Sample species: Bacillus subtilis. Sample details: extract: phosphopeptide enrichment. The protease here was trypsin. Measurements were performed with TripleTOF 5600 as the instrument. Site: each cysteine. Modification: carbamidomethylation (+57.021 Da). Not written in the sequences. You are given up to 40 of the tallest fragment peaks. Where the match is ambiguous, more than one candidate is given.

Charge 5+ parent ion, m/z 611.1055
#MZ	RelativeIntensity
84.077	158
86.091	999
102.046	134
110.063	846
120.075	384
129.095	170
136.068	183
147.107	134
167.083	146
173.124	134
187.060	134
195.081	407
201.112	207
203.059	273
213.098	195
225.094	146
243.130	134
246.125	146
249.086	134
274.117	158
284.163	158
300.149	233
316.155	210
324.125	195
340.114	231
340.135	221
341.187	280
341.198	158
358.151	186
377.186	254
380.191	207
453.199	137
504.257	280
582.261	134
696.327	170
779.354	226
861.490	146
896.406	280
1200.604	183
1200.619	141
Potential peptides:
1. LGELCLEHGVTVVSDEIHSDLMLYGHK (confidence 0.60)
2. other (confidence 0.40)
Neutral mass: 3050.491 Da
Matched peaks:
341.198: y3+
504.257: y4+
1200.604: y10+